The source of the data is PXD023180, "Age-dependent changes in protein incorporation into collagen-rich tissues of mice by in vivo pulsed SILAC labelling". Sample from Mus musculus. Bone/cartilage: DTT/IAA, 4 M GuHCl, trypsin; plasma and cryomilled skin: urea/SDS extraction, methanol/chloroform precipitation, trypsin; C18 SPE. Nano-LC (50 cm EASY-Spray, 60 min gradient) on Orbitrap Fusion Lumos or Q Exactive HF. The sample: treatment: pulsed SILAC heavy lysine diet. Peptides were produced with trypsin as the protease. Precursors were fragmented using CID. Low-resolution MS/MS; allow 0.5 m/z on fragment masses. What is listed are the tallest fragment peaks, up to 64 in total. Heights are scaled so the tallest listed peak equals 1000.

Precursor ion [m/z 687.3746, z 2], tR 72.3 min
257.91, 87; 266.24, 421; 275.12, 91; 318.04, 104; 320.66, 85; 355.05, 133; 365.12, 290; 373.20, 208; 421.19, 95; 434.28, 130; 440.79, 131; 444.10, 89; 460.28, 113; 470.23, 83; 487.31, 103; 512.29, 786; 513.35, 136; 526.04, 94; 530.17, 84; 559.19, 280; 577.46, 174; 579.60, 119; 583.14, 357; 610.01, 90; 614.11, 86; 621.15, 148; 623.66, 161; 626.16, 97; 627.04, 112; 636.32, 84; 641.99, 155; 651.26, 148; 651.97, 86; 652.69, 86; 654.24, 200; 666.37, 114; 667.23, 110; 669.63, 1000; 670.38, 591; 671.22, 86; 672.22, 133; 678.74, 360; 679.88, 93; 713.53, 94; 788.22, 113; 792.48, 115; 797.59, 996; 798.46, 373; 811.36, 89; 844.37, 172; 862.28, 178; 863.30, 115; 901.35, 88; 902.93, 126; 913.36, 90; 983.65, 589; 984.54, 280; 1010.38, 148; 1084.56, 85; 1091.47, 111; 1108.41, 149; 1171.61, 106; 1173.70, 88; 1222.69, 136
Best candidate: DSSTWLTAFVLK[+6.0201]
Confidence: 0.99
Modified residues: a heavy SILAC label on K12; Elemental formula: C58[13C]6H98N14O19; Monoisotopic mass: 1372.7334 Da; Bonds covered: 8 of 11; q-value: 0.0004; Observed mass: 1372.735 Da; Residues the ladder does not order: D1-S2, L6-T7, L11-K12
Fragment annotation: 797.59 y7, 512.29 y4, 983.65 y8, 266.24 y2, 798.46 y7+i, 678.74 parent-H2O(2+), 583.14 y5, 365.12 y3, 984.54 y8+i, 559.19 b5-H2O, 373.20 b4-H2O, 862.28 b8, 844.37 b8-H2O, 1108.41 b10, 513.35 y4+i, 672.22 b6-H2O, 863.30 b8+i, 666.37 y6-H2O, 1171.61 y10, 1084.56 y9